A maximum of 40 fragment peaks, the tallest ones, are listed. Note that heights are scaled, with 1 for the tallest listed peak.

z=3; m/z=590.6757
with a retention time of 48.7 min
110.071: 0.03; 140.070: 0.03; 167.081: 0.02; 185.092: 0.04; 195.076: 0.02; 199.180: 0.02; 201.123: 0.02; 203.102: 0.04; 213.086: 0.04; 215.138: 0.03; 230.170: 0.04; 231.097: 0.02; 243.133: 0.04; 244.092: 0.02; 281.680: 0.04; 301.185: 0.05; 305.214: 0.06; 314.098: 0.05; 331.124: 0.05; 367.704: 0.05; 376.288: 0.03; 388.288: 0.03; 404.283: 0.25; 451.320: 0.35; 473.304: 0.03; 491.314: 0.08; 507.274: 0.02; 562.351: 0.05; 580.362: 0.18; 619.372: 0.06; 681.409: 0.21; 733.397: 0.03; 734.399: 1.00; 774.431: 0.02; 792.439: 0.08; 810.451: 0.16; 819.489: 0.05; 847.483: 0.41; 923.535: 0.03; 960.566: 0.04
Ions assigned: 451.320 = y1 +K[TMTpro] | 580.362 = y2 +E | 681.409 = y3 +T | 810.451 = y4 +E | 923.535 = y5 +I | 404.283 = b1 +[TMTpro]-V | 491.314 = b2 +S | 619.372 = b3 +Q | 734.399 = b4 +D | 847.483 = b5 +L | 960.566 = b6 +I | 562.351 = y2-H2O | 281.680 = y2-H2O++ | 792.439 = y4-H2O | 473.304 = b2-H2O | 376.288 = a1 | 819.489 = a5 | 203.102 = ET-CO internal | 213.086 = ET-H2O internal | 215.138 = IE-CO internal | 231.097 = ET internal | 243.133 = IE internal | 244.092 = QD internal | 331.124 = SQD internal | 305.214 = intact tag
Rank 1: [TMTpro]-VSQDLIETEK[TMTpro] (99%)
Mods: a TMTpro tag on the N-terminus and a TMTpro tag on K10; Chemical formula: C65[13C]14H134N14[15N]4O26; Monoisotopic mass: 1769.0068 Da; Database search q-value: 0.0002; Protein: Isoform 4 of Inhibitor of nuclear factor kappa-B kinase-interacting protein (IKBIP, Q70UQ0-4); Position in protein: 286-295; Neutral mass: 1769.005 Da; Order taken from the database: none

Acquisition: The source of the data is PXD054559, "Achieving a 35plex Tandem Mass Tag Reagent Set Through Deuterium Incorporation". The sample was taken from Homo sapiens. Sample details: material: cells. Cleaved with trypsin. Fragmentation: HCD.